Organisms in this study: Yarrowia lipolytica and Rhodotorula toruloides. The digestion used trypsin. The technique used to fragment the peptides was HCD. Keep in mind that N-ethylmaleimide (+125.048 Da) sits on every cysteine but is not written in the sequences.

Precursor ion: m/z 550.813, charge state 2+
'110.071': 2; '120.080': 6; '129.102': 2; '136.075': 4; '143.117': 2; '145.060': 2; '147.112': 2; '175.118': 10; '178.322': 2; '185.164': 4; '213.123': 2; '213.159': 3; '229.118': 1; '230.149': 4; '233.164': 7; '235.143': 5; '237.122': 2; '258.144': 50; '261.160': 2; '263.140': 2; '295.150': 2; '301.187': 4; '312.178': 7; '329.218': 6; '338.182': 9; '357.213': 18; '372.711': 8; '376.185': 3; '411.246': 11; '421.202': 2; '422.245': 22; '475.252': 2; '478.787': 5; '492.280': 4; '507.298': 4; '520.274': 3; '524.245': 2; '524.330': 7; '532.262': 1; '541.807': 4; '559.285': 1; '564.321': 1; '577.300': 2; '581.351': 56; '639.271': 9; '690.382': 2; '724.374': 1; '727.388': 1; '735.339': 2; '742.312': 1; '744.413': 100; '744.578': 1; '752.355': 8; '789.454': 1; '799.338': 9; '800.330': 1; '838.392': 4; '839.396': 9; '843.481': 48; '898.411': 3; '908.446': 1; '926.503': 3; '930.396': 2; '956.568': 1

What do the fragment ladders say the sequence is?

The precursor has m/z 550.813 and charge 2+, which gives a neutral mass of 1099.611 Da.

With water plus a proton (19.018) as the starting point, the y ladder from the C-terminus reads:
y1 175.118: +156.100 = R
y2 312.178: +137.060 = H
y3 411.246: +99.068 = V
y4 524.330: +113.084 = L/I
y5 581.351: +57.021 = G
y6 744.413: +163.062 = Y
y7 843.481: +99.068 = V
y8 956.568: +113.087 = L/I
Mass difference, last y ion to MH+: 144.05 = maybe G + S; order not shown

From a start of one proton (1.007), the b ions read from the N-terminal end:
b2 145.060: +144.053 = maybe G + S; order not shown
b3 258.144: +113.084 = L/I
b4 357.213: +99.069 = V
b5 520.274: +163.061 = Y
b6 577.300: +57.026 = G
b7 690.382: +113.082 = L/I
b8 789.454: +99.072 = V
b9 926.503: +137.049 = H
Mass difference, last b ion to MH+ minus H2O: 156.11 = R

The steps fix (144.053 Da)LVYGLVHR, where a mass stands for residues that they leave open. Any L could be I.

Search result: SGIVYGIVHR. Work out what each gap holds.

144.053 = SG (calculated 144.053)
The whole peptide comes to 1099.614 Da, against 1099.611 measured.

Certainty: 99%
Annotated peaks: 110.07: immonium H, 136.08: immonium Y, 145.06: b2, 175.12: y1, 185.16: internal IV-CO, 213.16: internal IV, 230.15: a3, 235.14: internal VY-CO, 258.14: b3, 263.14: internal VY, 295.15: y2-NH3, 312.18: y2, 329.22: a4, 357.21: b4, 372.71: y6^2+, 411.25: y3, 422.25: y7^2+, 478.79: y8^2+, 492.28: a5, 507.30: y9^2+, 520.27: b5, 524.33: y4, 541.81: precursor-H2O^2+, 559.29: b6-H2O, 564.32: y5-NH3, 577.30: b6, 581.35: y5, 690.38: b7, 727.39: y6-NH3, 744.41: y6, 789.45: b8, 843.48: y7, 926.50: b9, 956.57: y8